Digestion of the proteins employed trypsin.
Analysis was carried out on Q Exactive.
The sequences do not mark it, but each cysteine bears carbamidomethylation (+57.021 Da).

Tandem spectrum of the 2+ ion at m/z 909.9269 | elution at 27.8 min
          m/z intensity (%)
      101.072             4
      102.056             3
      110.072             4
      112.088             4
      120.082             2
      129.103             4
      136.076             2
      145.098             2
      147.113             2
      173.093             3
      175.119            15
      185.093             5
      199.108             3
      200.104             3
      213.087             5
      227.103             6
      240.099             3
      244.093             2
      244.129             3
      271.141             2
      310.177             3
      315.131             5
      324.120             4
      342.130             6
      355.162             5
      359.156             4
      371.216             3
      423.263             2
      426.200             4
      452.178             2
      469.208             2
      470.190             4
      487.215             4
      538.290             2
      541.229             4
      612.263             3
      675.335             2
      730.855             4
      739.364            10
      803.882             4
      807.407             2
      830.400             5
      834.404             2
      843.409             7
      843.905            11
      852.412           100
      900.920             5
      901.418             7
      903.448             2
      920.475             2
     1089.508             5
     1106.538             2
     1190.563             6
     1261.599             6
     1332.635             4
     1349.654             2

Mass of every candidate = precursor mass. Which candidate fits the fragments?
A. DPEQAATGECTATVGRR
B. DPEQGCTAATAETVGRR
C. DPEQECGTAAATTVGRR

A, that is, DPEQAATGECTATVGRR.

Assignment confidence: 0.99
Labelled peaks: 175.119 y1+ | 920.475 y8+ | 1106.538 y10+ | 1349.654 y13+ | 675.335 y13++ | 739.364 y14++ | 803.882 y15++ | 852.412 y16++ | 213.087 b2+ | 342.130 b3+ | 470.190 b4+ | 541.229 b5+ | 612.263 b6+ | 371.216 y3-NH3+ | 903.448 y8-NH3+ | 1089.508 y10-NH3+ | 1190.563 y11-NH3+ | 1261.599 y12-NH3+ | 1332.635 y13-NH3+ | 730.855 y14-NH3++ | 843.409 y16-H2O++ | 843.905 y16-NH3++ | 324.120 b3-H2O+ | 452.178 b4-H2O+ | 185.093 a2+ | 900.920 parent-H2O++ | 901.418 parent-NH3++ | 145.098 AT-CO internal | 173.093 AT internal | 199.108 PE-CO internal | 200.104 QA internal | 227.103 PE internal | 244.129 AAT internal | 271.141 QAA internal | 355.162 PEQ internal | 359.156 ATGE internal | 426.200 PEQA internal | 101.072 imm(Q) | 102.056 imm(E) | 112.088 imm(R-NH3)